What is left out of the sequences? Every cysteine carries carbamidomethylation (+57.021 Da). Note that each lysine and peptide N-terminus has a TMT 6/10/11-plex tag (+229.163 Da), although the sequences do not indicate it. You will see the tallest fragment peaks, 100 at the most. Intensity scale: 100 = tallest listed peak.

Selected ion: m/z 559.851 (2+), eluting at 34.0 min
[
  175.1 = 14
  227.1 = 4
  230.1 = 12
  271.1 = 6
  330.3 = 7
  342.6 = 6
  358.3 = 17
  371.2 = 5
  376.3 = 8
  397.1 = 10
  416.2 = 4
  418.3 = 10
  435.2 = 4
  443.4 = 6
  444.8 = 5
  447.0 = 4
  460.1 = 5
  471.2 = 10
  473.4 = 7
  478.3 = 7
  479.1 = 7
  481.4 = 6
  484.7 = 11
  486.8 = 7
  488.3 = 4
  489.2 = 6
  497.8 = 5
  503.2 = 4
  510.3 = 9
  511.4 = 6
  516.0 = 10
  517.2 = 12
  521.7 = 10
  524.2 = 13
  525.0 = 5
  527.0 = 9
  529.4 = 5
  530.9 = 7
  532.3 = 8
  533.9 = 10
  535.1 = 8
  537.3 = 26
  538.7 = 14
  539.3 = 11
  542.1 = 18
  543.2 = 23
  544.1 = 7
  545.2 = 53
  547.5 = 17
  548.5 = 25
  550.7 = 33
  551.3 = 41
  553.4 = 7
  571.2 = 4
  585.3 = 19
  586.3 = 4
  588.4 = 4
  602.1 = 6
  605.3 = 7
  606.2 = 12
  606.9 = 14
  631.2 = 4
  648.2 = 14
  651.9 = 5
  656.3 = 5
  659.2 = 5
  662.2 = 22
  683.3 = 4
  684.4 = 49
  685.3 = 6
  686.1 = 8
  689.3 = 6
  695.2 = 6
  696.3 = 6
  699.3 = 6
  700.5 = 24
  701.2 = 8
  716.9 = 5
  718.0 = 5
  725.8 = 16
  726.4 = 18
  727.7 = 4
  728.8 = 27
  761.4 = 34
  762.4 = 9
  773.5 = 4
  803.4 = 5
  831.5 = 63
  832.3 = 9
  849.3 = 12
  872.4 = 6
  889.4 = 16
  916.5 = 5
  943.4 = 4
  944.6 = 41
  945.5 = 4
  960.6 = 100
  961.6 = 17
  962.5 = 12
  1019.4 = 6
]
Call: QINVFLR
Confidence in the match: 0.98
Lower-ranked matches: none in contention
Mods: only the fixed ones | Formula: C49[13C]4H88N13[15N]O12 | From protein: Hydroxyacylglutathione hydrolase (gloB, P0AC85) | Location: 212-218 | Taxon: Escherichia coli | Precursor neutral mass: 1117.687 Da | Stretches of unproven order: none
Matched peaks:
ion	m/z
y1	175.1
y2-NH3	271.1
a1	330.3
b1	358.3
y3	435.2
b2	471.2
precursor-H2O++	550.7
b3	585.3
b3 isotope	586.3
y5	648.2
b4	684.4
b4 isotope	685.3
y6	761.4
y6 isotope	762.4
b5	831.5
b5 isotope	832.3
b6	944.6
b6 isotope	945.5

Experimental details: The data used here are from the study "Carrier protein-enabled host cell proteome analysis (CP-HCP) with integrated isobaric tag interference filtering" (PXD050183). Organism: Escherichia coli. Conditions of this sample: strain: DH5-alpha; material: cell lysate digest; medium: LB broth. Proteolytic enzyme: trypsin. Instrument: Orbitrap Fusion (fragmentation by CID). The fragment scans are low resolution (about ±0.5 m/z).